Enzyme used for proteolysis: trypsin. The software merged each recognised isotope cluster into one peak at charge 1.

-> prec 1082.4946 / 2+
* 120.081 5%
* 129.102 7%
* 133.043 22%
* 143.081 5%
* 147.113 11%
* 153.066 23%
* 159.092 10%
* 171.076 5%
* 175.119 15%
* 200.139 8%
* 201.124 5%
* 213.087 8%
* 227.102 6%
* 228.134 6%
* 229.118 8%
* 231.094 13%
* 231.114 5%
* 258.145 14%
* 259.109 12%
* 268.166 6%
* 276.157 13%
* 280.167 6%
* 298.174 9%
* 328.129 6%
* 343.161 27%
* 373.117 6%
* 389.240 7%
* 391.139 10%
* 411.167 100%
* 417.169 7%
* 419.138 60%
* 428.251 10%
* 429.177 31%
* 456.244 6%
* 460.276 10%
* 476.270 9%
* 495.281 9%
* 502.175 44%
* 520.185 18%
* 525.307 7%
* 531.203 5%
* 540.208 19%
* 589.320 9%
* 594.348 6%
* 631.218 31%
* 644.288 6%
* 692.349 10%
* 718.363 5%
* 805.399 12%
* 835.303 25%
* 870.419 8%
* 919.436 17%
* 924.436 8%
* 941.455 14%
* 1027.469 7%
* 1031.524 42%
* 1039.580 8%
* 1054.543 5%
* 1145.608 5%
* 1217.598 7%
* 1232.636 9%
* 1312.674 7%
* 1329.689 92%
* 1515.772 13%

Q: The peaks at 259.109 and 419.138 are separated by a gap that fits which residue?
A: The gap amounts to 160.029; the matching residue is cysteine (C) with carbamidomethylation at residue mass 160.031.

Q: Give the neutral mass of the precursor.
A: 2162.975 Da, calculated as (m/z − 1.00728) × 2.

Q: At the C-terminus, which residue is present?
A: That is lysine (K).

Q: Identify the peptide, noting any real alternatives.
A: [Gln->pyro-Glu]-QFC[Carbamidomethyl]TEWPSLLNSEEAIEK (secure)

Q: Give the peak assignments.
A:
1329.689: y(12)
419.138: b(3)
502.175: b(4)-H2O
631.218: b(5)-H2O
835.303: b(6)
133.043: Imm-C(cam)
520.185: b(4)
919.436: y(8)
258.145: y(2)-H2O
1515.772: y(13)
276.157: y(2)
805.399: y(7)
259.109: b(2)
147.113: y(1)
159.092: Imm-W
460.276: y(4)
391.139: a(3)
428.251: int(SLLN)
1232.636: y(11)
589.320: y(5)
298.174: int(PSL)
200.139: int(LN-CO)
389.240: y(3)
129.102: y(1)-H2O
1312.674: y(12)-NH3
525.307: int(PSLLN)
280.167: int(PSL-H2O)
228.134: int(LN)
120.081: Imm-F
231.114: a(2)
201.124: int(SL)
1145.608: y(10)
718.363: y(6)

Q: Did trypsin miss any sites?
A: No missed sites.